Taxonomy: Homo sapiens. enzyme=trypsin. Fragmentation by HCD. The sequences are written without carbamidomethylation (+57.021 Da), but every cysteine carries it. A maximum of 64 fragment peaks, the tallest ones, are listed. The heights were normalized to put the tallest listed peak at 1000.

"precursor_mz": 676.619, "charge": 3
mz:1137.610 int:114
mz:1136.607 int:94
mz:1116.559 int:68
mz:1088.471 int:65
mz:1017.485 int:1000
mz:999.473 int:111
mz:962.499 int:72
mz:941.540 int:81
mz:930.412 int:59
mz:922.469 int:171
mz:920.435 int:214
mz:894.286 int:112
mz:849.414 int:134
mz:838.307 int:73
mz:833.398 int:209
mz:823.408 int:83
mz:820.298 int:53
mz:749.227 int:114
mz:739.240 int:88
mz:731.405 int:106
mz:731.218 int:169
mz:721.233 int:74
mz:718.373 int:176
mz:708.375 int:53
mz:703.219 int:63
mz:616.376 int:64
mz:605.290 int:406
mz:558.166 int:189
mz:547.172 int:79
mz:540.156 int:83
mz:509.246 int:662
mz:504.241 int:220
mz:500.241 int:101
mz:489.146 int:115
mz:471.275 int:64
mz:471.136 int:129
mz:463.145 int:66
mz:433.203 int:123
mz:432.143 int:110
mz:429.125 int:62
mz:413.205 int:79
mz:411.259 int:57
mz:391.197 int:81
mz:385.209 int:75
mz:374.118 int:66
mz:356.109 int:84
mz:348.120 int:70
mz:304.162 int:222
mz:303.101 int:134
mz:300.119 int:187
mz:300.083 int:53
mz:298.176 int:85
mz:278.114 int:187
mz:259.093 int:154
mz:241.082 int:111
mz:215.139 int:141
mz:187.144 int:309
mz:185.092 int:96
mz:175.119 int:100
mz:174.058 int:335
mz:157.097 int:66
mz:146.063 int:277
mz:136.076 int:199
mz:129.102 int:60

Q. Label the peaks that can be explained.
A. y1+ 175.119 | y2+ 304.162 | y3+ 433.203 | y4+ 504.241 | y5+ 605.290 | y6+ 718.373 | y7+ 833.398 | y8+ 920.435 | y9+ 1017.485 | y9++ 509.246 | y10+ 1116.559 | b1+ 174.058 | b2+ 303.101 | b3+ 432.143 | b4+ 547.172 | b6+ 749.227 | y9-H2O+ 999.473 | y9-H2O++ 500.241 | b6-H2O+ 731.218 | b7-H2O+ 894.286 | a1+ 146.063 | a6+ 721.233 | int. PS-CO 157.097 | int. PS 185.092 | int. LT-CO 187.144 | int. LT 215.139 | int. EE-H2O 241.082 | int. EE 259.093 | int. PSD 300.119 | int. EED-H2O 356.109 | int. EED 374.118 | int. PSDL 413.205 | int. EEDD 489.146 | imm Y 136.076

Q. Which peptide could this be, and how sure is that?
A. {"(ac)-MEEDDSYVPSDLTAEER": "99%"}